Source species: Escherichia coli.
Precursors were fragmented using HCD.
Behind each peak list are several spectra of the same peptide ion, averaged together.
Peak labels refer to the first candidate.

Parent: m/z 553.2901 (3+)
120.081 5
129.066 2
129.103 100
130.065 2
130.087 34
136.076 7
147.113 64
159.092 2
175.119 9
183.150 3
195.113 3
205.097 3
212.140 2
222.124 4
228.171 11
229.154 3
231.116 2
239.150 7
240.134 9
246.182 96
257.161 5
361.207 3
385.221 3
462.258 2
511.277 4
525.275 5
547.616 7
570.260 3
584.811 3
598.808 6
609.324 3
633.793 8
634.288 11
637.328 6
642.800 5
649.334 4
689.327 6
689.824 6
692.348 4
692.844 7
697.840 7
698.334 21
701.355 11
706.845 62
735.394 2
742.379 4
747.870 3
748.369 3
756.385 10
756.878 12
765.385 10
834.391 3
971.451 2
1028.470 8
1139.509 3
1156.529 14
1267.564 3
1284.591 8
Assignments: {"120.081": "b2-H2O(2+)", "129.103": "y1-H2O", "130.087": "y1-NH3", "147.113": "y1", "159.092": "W immonium", "228.171": "y2-H2O", "229.154": "y2-NH3", "239.150": "b2-H2O", "240.134": "b2-NH3", "246.182": "y2", "257.161": "b2", "361.207": "y3", "385.221": "b3", "462.258": "y4", "525.275": "b8(2+)", "547.616": "precursor-NH3(3+)", "598.808": "b9(2+)", "609.324": "y5", "637.328": "y10(2+)", "649.334": "b10(2+)", "692.348": "y11-H2O(2+)", "692.844": "y11-NH3(2+)", "697.840": "b11-H2O(2+)", "698.334": "b11-NH3(2+)", "701.355": "y11(2+)", "706.845": "b11(2+)", "747.870": "b12-NH3(2+)", "748.369": "b12-NH3(2+) isotope", "756.385": "b12(2+)", "756.878": "y12-NH3(2+)", "765.385": "y12(2+)"}
Sequence: KQQGHRQWFTDVK
Conf.: 0.99
Modifications: none; Chemical formula: C74H112N24O20; Calculated monoisotopic mass: 1656.8485 Da; Bonds covered: 8 of 12; Order not shown by the fragments: G4-W8